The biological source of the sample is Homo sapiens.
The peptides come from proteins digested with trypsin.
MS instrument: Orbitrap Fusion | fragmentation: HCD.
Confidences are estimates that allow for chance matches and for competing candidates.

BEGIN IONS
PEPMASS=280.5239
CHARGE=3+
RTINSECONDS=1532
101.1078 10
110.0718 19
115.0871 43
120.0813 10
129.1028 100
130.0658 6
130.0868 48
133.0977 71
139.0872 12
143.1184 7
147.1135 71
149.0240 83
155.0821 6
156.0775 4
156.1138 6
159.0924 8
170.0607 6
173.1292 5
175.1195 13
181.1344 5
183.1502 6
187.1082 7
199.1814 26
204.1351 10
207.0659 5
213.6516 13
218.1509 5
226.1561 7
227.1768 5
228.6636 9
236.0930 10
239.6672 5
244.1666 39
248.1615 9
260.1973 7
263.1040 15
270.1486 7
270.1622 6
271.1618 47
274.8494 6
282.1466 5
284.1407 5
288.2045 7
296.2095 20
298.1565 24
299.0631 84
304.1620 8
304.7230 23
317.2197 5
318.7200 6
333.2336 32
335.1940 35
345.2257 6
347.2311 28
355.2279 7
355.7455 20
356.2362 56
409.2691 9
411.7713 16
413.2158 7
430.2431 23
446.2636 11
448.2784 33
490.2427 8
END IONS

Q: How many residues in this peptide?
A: It has 7 residues.

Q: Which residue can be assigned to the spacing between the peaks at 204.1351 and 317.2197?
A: Delta = 113.0846; match: leucine or isoleucine (L/I) (residue mass 113.0841).

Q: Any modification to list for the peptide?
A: Nope.

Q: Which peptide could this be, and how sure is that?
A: LRRPIGK
Probability: 0.95
Lower-ranked matches: -

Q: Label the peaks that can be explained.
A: 101.11 imm(K) | 129.10 y1-H2O | 130.09 y1-NH3 | 147.11 y1 | 187.11 y2-NH3 | 204.14 y2 | 213.65 b3++ | 274.85 parent-NH3+++ | 317.22 y3 | 318.72 b5++ | 347.23 b6++ | 355.23 y6-NH3++ | 409.27 b3-NH3

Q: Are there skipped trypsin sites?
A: Yes, 1: after R2.

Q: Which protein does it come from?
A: ATP-binding cassette sub-family D member 3 (ABCD3, P28288), residues 247 to 253.

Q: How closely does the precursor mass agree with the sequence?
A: The error is -0.3 ppm, given a calculated m/z of 280.5240.